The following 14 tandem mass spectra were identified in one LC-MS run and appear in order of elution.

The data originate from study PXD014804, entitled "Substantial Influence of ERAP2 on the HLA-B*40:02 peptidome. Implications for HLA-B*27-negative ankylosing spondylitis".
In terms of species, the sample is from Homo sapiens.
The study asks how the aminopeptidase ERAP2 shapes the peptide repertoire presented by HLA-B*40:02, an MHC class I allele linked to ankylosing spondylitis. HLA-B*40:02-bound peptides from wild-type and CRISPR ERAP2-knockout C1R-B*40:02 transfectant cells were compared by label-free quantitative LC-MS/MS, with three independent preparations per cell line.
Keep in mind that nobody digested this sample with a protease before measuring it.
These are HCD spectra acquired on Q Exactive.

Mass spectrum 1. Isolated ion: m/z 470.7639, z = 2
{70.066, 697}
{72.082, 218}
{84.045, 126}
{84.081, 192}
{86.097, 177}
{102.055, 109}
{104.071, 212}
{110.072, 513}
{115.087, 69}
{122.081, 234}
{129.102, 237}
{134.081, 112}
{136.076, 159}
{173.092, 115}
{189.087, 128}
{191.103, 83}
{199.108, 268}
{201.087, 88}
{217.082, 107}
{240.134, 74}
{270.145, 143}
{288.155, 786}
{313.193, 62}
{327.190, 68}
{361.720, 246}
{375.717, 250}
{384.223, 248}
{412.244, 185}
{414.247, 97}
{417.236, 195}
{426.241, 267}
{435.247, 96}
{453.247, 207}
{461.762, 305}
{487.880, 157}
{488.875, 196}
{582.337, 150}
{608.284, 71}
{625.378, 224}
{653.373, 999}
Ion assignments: 70.07 [immonium P], 84.05 [immonium E-H2O], 84.08 [immonium K-NH3], 102.06 [immonium E], 173.09 [y2-H2O], 191.10 [y2], 199.11 [internal PT], 240.13 [internal PAA], 270.15 [y3-H2O], 288.16 [y3], 327.19 [b6++], 375.72 [b7++], 414.25 [b3], 417.24 [b8-H2O++], 426.24 [b8++], 461.76 [prec-H2O++], 582.34 [b5], 625.38 [a6], 653.37 [b6]
Possible peptides:
#1 REKPAAPTA (0.99)

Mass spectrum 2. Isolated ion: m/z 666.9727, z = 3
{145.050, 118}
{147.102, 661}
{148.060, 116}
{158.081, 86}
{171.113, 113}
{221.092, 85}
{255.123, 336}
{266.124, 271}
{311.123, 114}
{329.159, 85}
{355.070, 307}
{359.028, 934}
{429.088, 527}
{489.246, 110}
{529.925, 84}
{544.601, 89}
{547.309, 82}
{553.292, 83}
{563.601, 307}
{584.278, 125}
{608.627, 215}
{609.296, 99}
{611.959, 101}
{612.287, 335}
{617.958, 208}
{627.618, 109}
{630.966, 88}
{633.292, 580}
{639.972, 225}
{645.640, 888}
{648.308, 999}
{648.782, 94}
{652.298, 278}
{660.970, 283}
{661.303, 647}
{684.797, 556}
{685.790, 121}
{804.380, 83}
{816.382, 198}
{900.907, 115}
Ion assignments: 148.06 [y1], 171.11 [a2], 311.12 [y2], 489.25 [b8++], 553.29 [b9++], 633.29 [y15+++], 645.64 [prec-CH4SO+++], 660.97 [prec-H2O+++], 661.30 [prec-NH3+++], 816.38 [b13++], 900.91 [y14++]
Possible peptides:
#1 TPEERHLNKM[+15.9949]QNHGYE (0.90)

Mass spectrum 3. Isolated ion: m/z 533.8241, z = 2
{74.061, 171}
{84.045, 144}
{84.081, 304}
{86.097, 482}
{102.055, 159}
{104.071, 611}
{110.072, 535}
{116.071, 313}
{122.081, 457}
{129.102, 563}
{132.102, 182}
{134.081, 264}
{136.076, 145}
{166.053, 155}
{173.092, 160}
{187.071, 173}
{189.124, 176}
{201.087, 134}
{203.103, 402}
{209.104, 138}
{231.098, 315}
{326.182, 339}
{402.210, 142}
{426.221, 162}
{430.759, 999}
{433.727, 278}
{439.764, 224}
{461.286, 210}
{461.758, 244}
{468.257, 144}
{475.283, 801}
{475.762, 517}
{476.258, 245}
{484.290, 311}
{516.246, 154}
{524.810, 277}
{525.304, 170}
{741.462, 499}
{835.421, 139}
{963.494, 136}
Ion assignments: 74.06 [a1], 84.05 [immonium E-H2O], 84.08 [immonium K-NH3], 86.10 [immonium L/I], 102.06 [immonium E], 110.07 [immonium H], 189.12 [y2], 203.10 [a2], 209.10 [internal HA], 231.10 [b2], 326.18 [y3], 430.76 [b7-H2O++], 439.76 [b7++], 475.28 [b8++], 525.30 [prec-NH3++], 741.46 [b6]
Possible peptides:
#1 TERLIKHAV (0.98)

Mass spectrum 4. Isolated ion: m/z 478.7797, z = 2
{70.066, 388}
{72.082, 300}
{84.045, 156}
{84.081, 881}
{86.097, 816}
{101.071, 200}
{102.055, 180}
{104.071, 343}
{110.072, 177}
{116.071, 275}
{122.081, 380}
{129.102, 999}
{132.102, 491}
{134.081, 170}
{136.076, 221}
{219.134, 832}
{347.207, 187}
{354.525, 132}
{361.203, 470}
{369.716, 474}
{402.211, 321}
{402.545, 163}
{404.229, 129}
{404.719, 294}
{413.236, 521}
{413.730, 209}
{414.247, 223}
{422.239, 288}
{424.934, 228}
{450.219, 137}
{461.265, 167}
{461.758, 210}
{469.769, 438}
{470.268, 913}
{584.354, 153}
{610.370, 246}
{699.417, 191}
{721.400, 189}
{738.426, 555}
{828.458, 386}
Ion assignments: 70.07 [immonium P], 72.08 [immonium V], 84.05 [immonium E-H2O], 84.08 [immonium K-NH3], 86.10 [immonium L/I], 101.07 [immonium Q], 102.06 [immonium E], 132.10 [y1], 219.13 [y2], 361.20 [b6-NH3++], 369.72 [b6++], 404.23 [b7-H2O++], 404.72 [b7-NH3++], 413.24 [b7++], 414.25 [b3], 470.27 [prec-NH3++], 610.37 [b5], 699.42 [y6], 721.40 [b6-NH3], 738.43 [b6], 828.46 [y7]
Possible peptides:
#1 KERPVQSL (0.99)

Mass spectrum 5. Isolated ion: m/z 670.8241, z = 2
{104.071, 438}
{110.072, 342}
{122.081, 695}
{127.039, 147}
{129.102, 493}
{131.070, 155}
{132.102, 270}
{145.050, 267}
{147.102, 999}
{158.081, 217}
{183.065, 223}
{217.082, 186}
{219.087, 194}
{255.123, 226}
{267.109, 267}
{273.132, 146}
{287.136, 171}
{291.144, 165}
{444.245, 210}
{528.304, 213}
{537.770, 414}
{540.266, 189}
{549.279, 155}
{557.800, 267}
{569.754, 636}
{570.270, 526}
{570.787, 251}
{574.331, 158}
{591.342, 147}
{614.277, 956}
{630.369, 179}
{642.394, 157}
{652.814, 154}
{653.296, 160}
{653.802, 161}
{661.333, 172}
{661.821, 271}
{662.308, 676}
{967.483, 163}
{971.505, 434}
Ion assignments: 110.07 [immonium H], 132.10 [y1], 267.11 [b2], 537.77 [y8++], 569.75 [b8++], 630.37 [y5], 661.82 [prec-H2O++], 662.31 [prec-NH3++]
Possible peptides:
#1 HEWEERRDAL (0.90)

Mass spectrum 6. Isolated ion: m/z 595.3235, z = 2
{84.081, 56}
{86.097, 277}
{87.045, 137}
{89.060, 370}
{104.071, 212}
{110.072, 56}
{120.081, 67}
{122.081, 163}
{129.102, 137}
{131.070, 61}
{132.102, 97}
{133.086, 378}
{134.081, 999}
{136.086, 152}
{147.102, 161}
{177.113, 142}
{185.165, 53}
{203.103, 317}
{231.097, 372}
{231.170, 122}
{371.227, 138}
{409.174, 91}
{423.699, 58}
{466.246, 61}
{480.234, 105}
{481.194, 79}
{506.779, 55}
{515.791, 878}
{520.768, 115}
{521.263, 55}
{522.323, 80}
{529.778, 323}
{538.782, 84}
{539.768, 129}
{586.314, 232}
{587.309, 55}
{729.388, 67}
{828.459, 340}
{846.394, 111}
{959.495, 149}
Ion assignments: 84.08 [immonium K-NH3], 86.10 [immonium L/I], 132.10 [y1], 203.10 [a2], 231.10 [b2], 231.17 [y2], 423.70 [b7++], 520.77 [b9-H2O++], 521.26 [b9-NH3++], 529.78 [b9++], 586.31 [prec-H2O++], 846.39 [b7]
Possible peptides:
#1 TETDRKDLVL (0.90)

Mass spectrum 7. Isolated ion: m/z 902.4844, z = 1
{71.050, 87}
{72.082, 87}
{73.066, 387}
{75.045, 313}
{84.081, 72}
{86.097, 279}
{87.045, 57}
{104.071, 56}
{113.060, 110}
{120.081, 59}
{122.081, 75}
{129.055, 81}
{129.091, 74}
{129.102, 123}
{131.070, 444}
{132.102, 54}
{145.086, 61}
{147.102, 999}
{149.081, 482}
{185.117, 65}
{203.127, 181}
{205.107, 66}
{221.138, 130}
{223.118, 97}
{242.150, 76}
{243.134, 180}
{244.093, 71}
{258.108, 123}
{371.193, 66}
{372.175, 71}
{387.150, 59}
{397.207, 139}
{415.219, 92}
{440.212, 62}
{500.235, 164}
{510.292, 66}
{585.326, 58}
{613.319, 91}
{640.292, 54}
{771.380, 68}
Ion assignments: 86.10 [immonium L/I], 132.10 [y1], 243.13 [b2], 397.21 [b4-H2O], 415.22 [b4], 510.29 [b5-H2O], 771.38 [b7]
Possible peptides:
#1 LEATINEL (0.90)

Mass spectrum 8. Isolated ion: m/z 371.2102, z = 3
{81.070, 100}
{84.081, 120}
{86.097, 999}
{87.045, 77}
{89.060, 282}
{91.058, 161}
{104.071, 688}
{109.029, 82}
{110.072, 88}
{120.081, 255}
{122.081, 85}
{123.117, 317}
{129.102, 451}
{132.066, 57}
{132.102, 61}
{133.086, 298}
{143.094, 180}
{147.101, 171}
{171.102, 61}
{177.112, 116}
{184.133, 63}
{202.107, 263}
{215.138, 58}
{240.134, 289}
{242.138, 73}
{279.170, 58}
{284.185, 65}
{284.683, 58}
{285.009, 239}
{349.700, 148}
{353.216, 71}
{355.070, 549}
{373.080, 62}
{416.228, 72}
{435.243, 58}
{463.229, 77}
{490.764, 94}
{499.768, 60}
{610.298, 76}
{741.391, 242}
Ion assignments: 84.08 [immonium K-NH3], 86.10 [immonium L/I], 110.07 [immonium H], 120.08 [immonium F], 132.10 [y1], 177.11 [b3-H2O++], 215.14 [a2], 279.17 [y2], 353.22 [b3-H2O], 416.23 [y3], 435.24 [y7++], 463.23 [internal PDIH], 490.76 [b8++], 499.77 [y8++], 610.30 [internal PDIHF], 741.39 [y6]
Possible peptides:
#1 IEKPDIHFL (0.99)

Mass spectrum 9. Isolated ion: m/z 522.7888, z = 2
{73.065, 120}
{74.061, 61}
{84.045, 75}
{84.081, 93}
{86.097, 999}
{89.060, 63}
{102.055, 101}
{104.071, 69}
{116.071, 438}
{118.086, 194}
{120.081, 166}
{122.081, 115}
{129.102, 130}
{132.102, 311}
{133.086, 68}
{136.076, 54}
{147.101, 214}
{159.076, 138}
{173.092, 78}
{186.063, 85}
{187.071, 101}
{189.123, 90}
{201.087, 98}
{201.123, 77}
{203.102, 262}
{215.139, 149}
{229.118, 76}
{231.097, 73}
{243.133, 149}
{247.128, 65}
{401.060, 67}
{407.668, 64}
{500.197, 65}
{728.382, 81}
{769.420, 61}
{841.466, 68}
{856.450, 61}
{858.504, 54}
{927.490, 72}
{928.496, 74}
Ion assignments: 84.05 [immonium E-H2O], 86.10 [immonium L/I], 102.06 [immonium E], 118.09 [y1], 159.08 [a2], 187.07 [b2], 189.12 [y2], 769.42 [b7], 856.45 [b8], 858.50 [y8], 927.49 [b9], 928.50 [b9 isotope]
Possible peptides:
#1 GELERALSAV (0.90)

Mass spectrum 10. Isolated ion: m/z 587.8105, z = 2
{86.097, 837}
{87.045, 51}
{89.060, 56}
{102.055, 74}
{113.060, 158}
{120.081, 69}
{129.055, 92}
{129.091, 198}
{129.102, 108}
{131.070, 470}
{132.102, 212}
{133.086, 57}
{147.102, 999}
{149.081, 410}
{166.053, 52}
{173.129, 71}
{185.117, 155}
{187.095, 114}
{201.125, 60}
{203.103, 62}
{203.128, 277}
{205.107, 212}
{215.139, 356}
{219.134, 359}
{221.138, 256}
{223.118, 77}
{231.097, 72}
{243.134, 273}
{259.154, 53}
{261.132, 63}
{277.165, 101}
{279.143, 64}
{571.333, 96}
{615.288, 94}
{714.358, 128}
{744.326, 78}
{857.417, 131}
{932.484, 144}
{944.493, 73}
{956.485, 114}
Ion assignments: 86.10 [immonium L/I], 102.06 [immonium E], 132.10 [y1], 201.13 [y2-H2O], 215.14 [a2], 219.13 [y2], 243.13 [b2], 744.33 [b6], 857.42 [b7], 932.48 [y8], 956.49 [b8]
Possible peptides:
#1 LENYSHLVSL (0.99)

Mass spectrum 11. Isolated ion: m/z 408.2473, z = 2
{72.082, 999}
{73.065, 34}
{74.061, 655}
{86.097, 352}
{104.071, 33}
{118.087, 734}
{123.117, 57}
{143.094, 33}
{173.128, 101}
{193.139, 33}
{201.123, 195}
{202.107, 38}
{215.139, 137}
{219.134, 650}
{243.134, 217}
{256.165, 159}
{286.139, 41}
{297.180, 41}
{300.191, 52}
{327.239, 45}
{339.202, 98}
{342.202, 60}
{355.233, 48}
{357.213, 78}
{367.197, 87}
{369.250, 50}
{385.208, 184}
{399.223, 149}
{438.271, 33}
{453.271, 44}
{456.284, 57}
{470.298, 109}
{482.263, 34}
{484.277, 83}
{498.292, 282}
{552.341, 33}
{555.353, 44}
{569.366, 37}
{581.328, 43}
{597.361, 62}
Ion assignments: 72.08 [immonium V], 74.06 [immonium T], 86.10 [immonium L/I], 118.09 [y1], 201.12 [y2-H2O], 215.14 [a2], 219.13 [y2], 243.13 [b2], 256.17 [internal VGV], 286.14 [internal EVG], 300.19 [y3-H2O], 342.20 [b3], 355.23 [internal VGVV], 357.21 [internal GVVT], 385.21 [internal EVGV], 399.22 [b4], 456.28 [y5-H2O], 470.30 [a5], 498.29 [b5], 555.35 [y6-H2O], 569.37 [a6], 597.36 [b6]
Possible peptides:
#1 IEVGVVTV (0.99)

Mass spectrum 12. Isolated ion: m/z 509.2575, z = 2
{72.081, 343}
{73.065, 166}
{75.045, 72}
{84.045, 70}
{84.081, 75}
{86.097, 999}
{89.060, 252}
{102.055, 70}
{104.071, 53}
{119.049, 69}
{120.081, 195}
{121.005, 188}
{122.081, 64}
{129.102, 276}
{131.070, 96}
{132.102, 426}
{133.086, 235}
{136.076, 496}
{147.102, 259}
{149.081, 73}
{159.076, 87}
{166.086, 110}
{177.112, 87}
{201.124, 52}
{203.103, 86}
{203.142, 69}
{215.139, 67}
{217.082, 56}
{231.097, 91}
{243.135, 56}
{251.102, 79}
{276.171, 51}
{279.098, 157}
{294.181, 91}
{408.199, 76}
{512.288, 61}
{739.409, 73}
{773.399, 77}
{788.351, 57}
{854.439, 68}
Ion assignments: 72.08 [immonium V], 84.05 [immonium Q-NH3], 84.08 [immonium K-NH3], 120.08 [immonium F], 136.08 [immonium Y], 166.09 [y1], 251.10 [a2], 276.17 [y2-H2O], 279.10 [b2], 294.18 [y2], 512.29 [y4], 739.41 [y6], 854.44 [y7]
Possible peptides:
#1 YDVQAFKF (0.99)

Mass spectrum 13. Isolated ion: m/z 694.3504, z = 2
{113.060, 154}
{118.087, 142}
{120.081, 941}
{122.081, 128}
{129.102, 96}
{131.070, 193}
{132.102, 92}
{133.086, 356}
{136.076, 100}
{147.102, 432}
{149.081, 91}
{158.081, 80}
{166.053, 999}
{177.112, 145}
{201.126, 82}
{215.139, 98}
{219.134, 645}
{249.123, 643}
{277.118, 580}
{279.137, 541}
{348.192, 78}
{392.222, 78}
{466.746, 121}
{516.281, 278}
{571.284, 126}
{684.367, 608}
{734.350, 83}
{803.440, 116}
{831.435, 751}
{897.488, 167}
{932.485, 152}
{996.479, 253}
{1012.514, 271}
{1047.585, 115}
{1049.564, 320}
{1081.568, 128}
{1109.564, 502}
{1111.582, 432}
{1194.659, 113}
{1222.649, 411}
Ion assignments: 120.08 [immonium F], 136.08 [immonium Y], 166.05 [y1], 215.14 [y2-CH4SO], 249.12 [a2], 277.12 [b2], 279.14 [y2], 348.19 [a3], 392.22 [y3], 734.35 [b6], 897.49 [y7], 996.48 [b8], 1012.51 [y8], 1047.59 [y9-CH4SO], 1081.57 [a9], 1109.56 [b9], 1111.58 [y9], 1194.66 [a10], 1222.65 [b10]
Possible peptides:
#1 FEVDSRVYLLM[+15.9949] (0.99)

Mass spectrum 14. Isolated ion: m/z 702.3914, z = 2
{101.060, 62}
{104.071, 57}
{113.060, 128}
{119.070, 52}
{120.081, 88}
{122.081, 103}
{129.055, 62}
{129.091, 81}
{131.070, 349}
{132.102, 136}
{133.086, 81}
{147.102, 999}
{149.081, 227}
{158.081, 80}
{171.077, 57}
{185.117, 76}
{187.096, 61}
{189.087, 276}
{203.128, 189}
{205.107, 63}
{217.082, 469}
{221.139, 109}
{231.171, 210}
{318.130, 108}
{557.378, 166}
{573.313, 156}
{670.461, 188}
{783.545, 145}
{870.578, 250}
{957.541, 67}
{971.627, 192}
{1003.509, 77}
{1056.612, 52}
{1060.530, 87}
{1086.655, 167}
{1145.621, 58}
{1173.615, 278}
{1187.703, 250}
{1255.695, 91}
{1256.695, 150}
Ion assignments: 132.10 [y1], 189.09 [a2], 217.08 [b2], 231.17 [y2], 318.13 [b3], 557.38 [y5], 670.46 [y6], 783.55 [y7], 870.58 [y8], 971.63 [y9], 1003.51 [b9], 1060.53 [b10], 1086.66 [y10], 1145.62 [a11], 1173.62 [b11], 1187.70 [y11]
Possible peptides:
#1 SETDTSLIRGLVL (0.99)